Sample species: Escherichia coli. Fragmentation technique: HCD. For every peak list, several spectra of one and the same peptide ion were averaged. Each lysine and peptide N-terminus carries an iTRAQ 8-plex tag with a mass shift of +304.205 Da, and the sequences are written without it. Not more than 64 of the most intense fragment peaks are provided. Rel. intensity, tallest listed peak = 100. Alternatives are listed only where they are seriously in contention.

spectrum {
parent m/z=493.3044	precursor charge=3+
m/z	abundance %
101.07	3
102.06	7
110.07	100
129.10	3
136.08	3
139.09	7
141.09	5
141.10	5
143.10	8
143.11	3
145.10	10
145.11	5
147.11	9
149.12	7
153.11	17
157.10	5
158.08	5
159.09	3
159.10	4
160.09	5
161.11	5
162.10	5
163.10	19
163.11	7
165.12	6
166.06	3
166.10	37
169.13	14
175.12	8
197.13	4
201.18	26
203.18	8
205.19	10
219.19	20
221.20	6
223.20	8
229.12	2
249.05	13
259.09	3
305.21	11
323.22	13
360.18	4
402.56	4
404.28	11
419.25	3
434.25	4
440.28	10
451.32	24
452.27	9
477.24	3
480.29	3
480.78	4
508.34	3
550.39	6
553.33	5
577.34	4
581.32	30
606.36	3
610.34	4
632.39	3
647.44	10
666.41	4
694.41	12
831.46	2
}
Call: FEIHPVK
Confidence: 99%
Modifications: only the fixed ones
Calculated mass: 1476.8914 Da
Share of listed intensity explained: 35%
Backbone bonds with an ion: 5 of 6
From protein: Undecaprenyl-phosphate 4-deoxy-4-formamido-L-arabinose transferase (arnC, P77757)
Position in protein: 2-8
Taxon: Escherichia coli
Residues whose order the peaks leave open: F1-E2
Annotated peaks:
  110.07 imm(H)
  581.32 b2
  451.32 y1
  694.41 b3
  305.21 tag ion
  647.44 y3
  102.06 imm(E)
  550.39 y2
  553.33 a2
  666.41 a3
  477.24 internal EIHP
  831.46 b4